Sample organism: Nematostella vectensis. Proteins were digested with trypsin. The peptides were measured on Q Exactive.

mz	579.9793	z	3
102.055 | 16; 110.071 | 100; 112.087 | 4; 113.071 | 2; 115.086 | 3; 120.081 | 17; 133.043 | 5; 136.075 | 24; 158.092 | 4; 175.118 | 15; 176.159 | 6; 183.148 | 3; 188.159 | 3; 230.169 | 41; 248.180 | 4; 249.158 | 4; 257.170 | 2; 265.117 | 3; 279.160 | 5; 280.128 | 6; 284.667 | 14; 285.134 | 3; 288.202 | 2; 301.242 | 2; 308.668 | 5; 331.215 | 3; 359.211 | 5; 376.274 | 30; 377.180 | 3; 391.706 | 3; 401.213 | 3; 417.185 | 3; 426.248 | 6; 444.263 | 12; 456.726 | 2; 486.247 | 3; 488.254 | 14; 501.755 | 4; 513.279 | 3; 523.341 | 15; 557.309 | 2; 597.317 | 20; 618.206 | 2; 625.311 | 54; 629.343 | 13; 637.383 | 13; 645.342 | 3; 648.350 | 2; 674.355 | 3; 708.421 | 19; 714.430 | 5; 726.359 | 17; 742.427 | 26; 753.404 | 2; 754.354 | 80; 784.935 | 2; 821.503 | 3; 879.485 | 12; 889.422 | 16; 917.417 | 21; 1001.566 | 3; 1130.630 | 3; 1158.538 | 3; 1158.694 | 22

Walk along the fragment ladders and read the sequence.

Neutral precursor mass: 1736.916 Da, from m/z 579.9793 at charge 3+.

The y-ion series, read from the C-terminus, with a start of 19.018 (water plus a proton):
y1 376.274: +357.256 = K(+229.16)
y2 523.341: +147.067 = F
y3 637.383: +114.042 = N
y4 708.421: +71.038 = A
y5 821.503: +113.082 = L/I
Mass difference, last y ion to MH+: 916.42 = a gap (residues unknown)

Reading the b ions from the N-terminus, with a proton (1.007) as the start:
b1 359.211: +358.204 = a gap consistent with E, after taking off the terminal +229.16
b2 488.254: +129.043 = E
b3 625.311: +137.057 = H
b4 754.354: +129.043 = E
b5 917.417: +163.063 = Y

Putting the steps together: <358.204>EHEYLANFK[TMT6plex]. This is not a full sequence. Each L may be isoleucine.

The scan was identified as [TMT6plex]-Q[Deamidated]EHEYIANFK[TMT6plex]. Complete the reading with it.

Gap 358.204 -> [TMT6plex]-Q[Deamidated] (358.206)
Calculated mass 1736.914 Da; observed 1736.916 Da.

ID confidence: 0.99
Assignments:
| m/z | ion |
|---|---|
| 376.274 | y1 |
| 523.341 | y2 |
| 637.383 | y3 |
| 708.421 | y4 |
| 821.503 | y5 |
| 557.309 | y7++ |
| 359.211 | b1 |
| 488.254 | b2 |
| 625.311 | b3 |
| 754.354 | b4 |
| 917.417 | b5 |
| 331.215 | a1 |
| 597.317 | a3 |
| 726.359 | a4 |
| 889.422 | a5 |
| 102.055 | imm E |
| 110.071 | imm H |
| 120.081 | imm F |
| 136.075 | imm Y |
| 230.169 | whole tag |